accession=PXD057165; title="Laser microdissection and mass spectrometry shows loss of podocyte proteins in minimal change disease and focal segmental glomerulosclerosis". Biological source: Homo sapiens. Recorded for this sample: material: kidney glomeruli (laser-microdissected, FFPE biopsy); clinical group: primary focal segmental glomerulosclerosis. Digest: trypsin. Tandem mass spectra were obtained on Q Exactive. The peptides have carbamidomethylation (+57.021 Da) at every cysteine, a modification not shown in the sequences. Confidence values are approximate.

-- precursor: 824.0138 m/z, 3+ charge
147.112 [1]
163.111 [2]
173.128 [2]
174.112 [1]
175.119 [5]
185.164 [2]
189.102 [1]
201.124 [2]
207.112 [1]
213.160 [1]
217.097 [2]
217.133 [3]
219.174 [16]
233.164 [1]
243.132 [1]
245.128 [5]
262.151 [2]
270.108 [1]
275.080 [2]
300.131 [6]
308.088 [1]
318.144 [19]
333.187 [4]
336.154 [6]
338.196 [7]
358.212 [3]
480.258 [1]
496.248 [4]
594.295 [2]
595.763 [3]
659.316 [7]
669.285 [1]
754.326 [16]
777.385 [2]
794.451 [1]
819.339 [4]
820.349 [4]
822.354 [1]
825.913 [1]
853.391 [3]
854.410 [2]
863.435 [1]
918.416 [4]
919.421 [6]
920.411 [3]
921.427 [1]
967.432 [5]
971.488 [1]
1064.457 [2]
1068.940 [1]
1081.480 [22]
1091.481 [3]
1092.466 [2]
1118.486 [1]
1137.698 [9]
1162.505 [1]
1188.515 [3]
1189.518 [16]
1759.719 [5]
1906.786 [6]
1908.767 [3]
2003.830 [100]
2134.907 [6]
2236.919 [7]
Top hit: FSTMPFLYCNPGDVCYYASR + a sodium ion in place of a proton (+21.982 Da) (site open)
P(correct): 0.90
Protein: Collagen alpha-2(IV) chain (COL4A2, P08572)
Organism: Homo sapiens
Fragment ions:
* 175.119 = y1
* 207.112 = a2
* 217.097 = b2-H2O
* 245.128 = y2-NH3
* 262.151 = y2
* 275.080 = CN internal
* 318.144 = b3-H2O
* 333.187 = y3
* 336.154 = b3
* 358.212 = PFL internal
* 496.248 = y4
* 659.316 = y5
* 819.339 = y6
* 918.416 = y7
* 1118.486 = y18++
* 1759.719 = y14
* 1906.786 = y15
* 2003.830 = y16
* 2134.907 = y17